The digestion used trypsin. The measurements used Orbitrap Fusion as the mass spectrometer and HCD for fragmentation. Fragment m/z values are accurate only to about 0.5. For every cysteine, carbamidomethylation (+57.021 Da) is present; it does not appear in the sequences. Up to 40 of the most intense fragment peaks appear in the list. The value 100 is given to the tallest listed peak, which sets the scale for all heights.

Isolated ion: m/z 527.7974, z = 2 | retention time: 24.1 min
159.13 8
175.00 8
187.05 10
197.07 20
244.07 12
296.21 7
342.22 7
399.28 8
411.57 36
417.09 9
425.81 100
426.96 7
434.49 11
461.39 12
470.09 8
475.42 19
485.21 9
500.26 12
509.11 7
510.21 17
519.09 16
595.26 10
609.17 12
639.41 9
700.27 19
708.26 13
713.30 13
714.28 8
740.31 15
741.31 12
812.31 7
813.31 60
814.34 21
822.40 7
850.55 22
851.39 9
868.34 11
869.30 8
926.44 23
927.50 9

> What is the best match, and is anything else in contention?
KILAETGHVS - secure

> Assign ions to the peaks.
m/z 425.81: b8 2+
m/z 813.31: y8
m/z 926.44: y9
m/z 850.55: b8
m/z 814.34: y8 M+1
m/z 700.27: y7
m/z 475.42: b9 2+
m/z 519.09: prec-H2O 2+
m/z 713.30: b7
m/z 500.26: y5
m/z 187.05: y2-H2O
m/z 927.50: y9 M+1
m/z 639.41: b6-NH3
m/z 851.39: b8 M+1
m/z 399.28: y4
m/z 822.40: a8
m/z 342.22: y3

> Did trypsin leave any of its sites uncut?
The count is 1, after K1.